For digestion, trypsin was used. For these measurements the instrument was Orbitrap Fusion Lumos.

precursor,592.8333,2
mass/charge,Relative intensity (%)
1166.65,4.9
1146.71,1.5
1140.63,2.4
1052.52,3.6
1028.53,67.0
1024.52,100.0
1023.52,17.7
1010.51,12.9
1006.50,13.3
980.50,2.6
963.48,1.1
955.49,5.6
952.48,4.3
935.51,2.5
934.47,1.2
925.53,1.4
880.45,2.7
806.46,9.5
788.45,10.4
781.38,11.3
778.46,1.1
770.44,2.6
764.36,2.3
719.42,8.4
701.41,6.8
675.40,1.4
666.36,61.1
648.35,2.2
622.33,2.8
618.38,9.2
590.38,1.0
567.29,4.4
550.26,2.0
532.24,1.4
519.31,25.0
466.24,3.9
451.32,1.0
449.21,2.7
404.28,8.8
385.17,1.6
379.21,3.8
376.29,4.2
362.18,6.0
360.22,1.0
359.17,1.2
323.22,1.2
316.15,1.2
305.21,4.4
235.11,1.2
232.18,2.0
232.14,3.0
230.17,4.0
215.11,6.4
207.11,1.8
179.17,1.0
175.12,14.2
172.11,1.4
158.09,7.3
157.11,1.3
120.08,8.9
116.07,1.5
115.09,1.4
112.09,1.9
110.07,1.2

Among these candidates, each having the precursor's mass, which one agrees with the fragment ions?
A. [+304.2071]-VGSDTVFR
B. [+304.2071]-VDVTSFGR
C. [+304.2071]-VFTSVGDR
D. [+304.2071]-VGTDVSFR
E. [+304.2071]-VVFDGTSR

Which one? B, [+304.2071]-VDVTSFGR.

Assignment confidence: near certain
Interpreted peaks: 112.09 immonium R-NH3 | 120.08 immonium F | 157.11 y1-H2O+ | 158.09 y1-NH3+ | 175.12 y1+ | 207.11 int. SF-CO | 215.11 y2-NH3+ | 232.14 y2+ | 235.11 int. SF | 305.21 whole tag | 316.15 int. DVT | 362.18 y3-NH3+ | 376.29 a1+ | 379.21 y3+ | 404.28 b1+ | 449.21 y4-NH3+ | 466.24 y4+ | 519.31 b2+ | 550.26 y5-NH3+ | 567.29 y5+ | 590.38 a3+ | 618.38 b3+ | 648.35 y6-H2O+ | 666.36 y6+ | 701.41 b4-H2O+ | 719.42 b4+ | 764.36 y7-NH3+ | 778.46 a5+ | 781.38 y7+ | 788.45 b5-H2O+ | 806.46 b5+ | 935.51 b6-H2O+